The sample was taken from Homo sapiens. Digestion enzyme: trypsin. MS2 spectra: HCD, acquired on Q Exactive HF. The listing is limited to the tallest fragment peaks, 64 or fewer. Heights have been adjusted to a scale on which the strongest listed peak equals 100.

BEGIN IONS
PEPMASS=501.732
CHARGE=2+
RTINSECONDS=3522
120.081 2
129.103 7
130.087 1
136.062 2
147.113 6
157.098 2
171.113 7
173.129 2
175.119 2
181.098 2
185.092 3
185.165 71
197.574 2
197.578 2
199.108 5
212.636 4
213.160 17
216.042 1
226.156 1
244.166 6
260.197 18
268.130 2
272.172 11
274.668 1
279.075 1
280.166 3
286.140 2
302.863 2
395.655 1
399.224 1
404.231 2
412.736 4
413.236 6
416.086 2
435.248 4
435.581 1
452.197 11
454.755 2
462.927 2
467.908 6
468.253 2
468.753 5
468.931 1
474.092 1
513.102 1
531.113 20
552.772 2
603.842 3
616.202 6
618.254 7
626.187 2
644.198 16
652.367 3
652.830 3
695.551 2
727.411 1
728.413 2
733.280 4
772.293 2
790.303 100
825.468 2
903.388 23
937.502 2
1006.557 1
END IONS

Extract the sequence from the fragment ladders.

The precursor ion (m/z 501.732, charge 2+) has a neutral mass of 1001.449 Da.

Reading the y ions from the C-terminus, with water plus a proton (19.018) as the start:
y1 147.113: +128.095 = K
y2 260.197: +113.084 = L/I
y? 618.254: +358.057 = an unresolved gap
y? 733.280: +115.026 = D
y? 790.303: +57.023 = G
y? 903.388: +113.085 = L/I
How far from the last y ion to MH+? 99.07 = V

Together the steps give VLGD[358.057]LK, with each open stretch written as its mass. L stands for leucine or isoleucine, which have the same mass.

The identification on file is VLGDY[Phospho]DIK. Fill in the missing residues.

Y[Phospho]D accounts for the 358.057 gap (calc. 358.057).
Total: 1001.447 Da calculated, 1001.449 Da from the precursor.

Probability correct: 99%
Matched peaks: y_1 +K = 147.113 | y_2 +I = 260.197 | y_4 +Y[Phospho]D = 618.254 | y_5 +D = 733.280 | y_6 +G = 790.303 | y_6^2 = 395.655 | y_7 +L = 903.388 | y_7^2 = 452.197 | b_2 +VL = 213.160 | y_1-H2O = 129.103 | y_1-NH3 = 130.087 | y_6-H2O = 772.293 | a_2 = 185.165 | LG internal = 171.113 | LGD internal = 286.140 | GDY[Phospho] internal = 416.086 | DY[Phospho]D internal = 474.092 | GDY[Phospho]D internal = 531.113 | immonium Y(ph) = 216.042